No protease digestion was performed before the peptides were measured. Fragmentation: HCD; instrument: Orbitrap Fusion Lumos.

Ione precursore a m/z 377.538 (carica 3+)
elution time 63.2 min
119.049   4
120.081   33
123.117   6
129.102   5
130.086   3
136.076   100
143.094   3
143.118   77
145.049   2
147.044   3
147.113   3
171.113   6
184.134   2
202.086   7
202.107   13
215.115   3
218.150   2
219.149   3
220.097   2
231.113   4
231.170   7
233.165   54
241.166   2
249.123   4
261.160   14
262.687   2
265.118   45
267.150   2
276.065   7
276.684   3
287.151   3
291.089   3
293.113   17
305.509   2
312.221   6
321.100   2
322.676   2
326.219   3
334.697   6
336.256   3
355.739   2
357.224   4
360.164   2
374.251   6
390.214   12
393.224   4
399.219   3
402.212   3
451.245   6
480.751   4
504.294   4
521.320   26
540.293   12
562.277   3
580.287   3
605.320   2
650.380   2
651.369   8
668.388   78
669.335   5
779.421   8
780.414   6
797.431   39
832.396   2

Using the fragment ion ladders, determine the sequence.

Charge 3+ and m/z 377.538 put the neutral mass of the precursor at 1129.592 Da.

Reading the y ions from the C-terminus, with water plus a proton (19.018) as the start:
y1 147.113: +128.095 = K
y2 218.150: +71.037 = A
y3 374.251: +156.101 = R
y4 521.320: +147.069 = F
y5 668.388: +147.068 = F
y6 797.431: +129.043 = E
Between the last y ion and the whole peptide (MH+): 333.17 = an unresolved gap

These singly charged ions give only part of the sequence: [333.17 Da]EFFRAK.

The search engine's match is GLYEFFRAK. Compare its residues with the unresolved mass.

The gap of 333.17 is GLY, calculated 333.169.
Whole peptide: calculated 1129.592 Da, measured 1129.592.

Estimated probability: 0.99
Identified fragments: 147.11 y1+ | 218.15 y2+ | 374.25 y3+ | 521.32 y4+ | 668.39 y5+ | 334.70 y5++ | 797.43 y6+ | 399.22 y6++ | 480.75 y7++ | 171.11 b2+ | 129.10 y1-H2O+ | 130.09 y1-NH3+ | 357.22 y3-NH3+ | 504.29 y4-NH3+ | 779.42 y6-H2O+ | 390.21 y6-H2O++ | 143.12 a2+ | 265.12 int. YE-CO | 293.11 int. YE | 451.25 int. FFR | 580.29 int. EFFR | 120.08 imm. F | 136.08 imm. Y